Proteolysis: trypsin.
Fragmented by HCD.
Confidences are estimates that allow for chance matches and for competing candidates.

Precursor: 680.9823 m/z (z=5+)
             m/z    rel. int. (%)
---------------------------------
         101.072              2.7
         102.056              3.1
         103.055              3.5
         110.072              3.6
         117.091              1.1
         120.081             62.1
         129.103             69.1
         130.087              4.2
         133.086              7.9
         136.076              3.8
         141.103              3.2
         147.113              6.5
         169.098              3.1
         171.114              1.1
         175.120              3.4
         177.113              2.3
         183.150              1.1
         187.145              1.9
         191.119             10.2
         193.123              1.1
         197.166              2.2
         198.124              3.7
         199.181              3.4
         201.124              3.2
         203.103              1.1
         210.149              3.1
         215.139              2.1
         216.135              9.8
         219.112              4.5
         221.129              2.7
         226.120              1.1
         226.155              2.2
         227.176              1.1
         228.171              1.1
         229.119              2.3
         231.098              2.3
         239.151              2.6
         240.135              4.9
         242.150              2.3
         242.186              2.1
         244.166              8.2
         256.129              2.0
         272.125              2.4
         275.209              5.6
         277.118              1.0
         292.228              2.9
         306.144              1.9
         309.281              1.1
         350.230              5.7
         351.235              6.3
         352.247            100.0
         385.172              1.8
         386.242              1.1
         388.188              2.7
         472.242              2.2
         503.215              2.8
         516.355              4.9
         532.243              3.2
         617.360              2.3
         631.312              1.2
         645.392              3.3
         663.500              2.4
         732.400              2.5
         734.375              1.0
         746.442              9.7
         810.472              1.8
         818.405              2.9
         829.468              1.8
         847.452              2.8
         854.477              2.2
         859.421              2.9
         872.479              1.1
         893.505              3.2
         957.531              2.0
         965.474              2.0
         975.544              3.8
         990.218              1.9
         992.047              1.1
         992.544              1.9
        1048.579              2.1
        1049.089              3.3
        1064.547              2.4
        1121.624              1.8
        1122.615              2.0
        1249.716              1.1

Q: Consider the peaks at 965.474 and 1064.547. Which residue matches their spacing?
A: The step is 99.073; valine (V) has residue mass 99.068 and matches it.

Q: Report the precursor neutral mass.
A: The neutral mass is 3399.875 Da, from (m/z − 1.00728) × 5.

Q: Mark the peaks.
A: y1 +K 147.11; y2 +K 275.21; y4 +LQ 516.36; y5 +E 645.39; y6 +T 746.44; y7 +F 893.51; y9 +DL 1121.62; y10 +K 1249.72; y13++ +EKL 810.47; y16++ +DTF 992.05; y17++ +L 1048.58; y24+++ 957.53; b2 +FA 219.11; b3 +S 306.14; b8 818.41; b9 +F 965.47; b10 +V 1064.55; y1-H2O 129.10; y1-NH3 130.09; y3-NH3 386.24; a2 191.12; internal-PAS 256.13; internal-PASE 385.17; internal-TELQ 472.24; internal-PASEF 532.24; internal-PASEFV 631.31; immonium Q 101.07; immonium E 102.06; immonium F 120.08; y16++ isotope 992.54; y17++ isotope 1049.09

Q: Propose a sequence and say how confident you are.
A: FASKPASEFVKILDTFEKLKDLFTELQKK
Match probability: 99%

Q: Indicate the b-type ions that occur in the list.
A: b2, b3, b8, b9 and b10.

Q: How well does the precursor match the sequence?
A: Using the theoretical m/z of 680.9812, one obtains an error of +1.7 ppm.

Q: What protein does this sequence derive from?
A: Integrin alpha-L (ITGAL, P20701), residues 302 to 330.